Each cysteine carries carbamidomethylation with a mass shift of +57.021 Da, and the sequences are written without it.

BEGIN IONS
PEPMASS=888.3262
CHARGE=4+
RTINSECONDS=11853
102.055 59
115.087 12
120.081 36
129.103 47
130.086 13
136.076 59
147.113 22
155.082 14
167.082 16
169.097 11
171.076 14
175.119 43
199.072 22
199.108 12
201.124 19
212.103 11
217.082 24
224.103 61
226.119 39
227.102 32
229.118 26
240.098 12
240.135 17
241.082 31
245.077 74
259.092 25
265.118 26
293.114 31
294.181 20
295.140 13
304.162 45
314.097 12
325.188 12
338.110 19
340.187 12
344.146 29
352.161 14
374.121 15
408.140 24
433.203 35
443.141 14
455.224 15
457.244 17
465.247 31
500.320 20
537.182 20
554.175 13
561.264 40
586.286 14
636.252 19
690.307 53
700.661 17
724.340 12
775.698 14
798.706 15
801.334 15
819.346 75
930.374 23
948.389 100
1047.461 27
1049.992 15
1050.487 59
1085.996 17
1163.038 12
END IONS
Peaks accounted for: [(175.12, "y1 +R"), (304.16, "y2 +E"), (433.20, "y3 +E"), (561.26, "y4 +Q"), (690.31, "y5 +E"), (819.35, "y6 +E"), (948.39, "y7 +E"), (1047.46, "y8 +V"), (293.11, "b2 +YE"), (408.14, "b3 +D"), (537.18, "b4 +E"), (636.25, "b5 +V"), (801.33, "y6-H2O"), (930.37, "y7-H2O"), (265.12, "a2"), (340.19, "int. PEL"), (344.15, "int. DEV"), (374.12, "int. EDE"), (102.06, "imm E"), (120.08, "imm F"), (136.08, "imm Y")]
Putative peptide: YEDEVFGDS[Phospho]EPELDEES[Phospho]EDEVEEEQEER
Probability correct: 90%
Formula: C139H202N32O73P2 | Calculated mass: 3549.2553 Da | Mass error: +5.7 ppm | Share of listed intensity explained: 46% | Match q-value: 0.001 | Taxon: Homo sapiens

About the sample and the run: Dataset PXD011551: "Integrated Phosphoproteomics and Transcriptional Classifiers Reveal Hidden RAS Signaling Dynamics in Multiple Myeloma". Sampled organism(s): Homo sapiens. Sample details: health: multiple myeloma; strain: AMO-1; extract: phosphopeptide enrichment (Fe3+-IMAC). Cleaved with trypsin. MS2 spectra: HCD, acquired on Q Exactive Plus.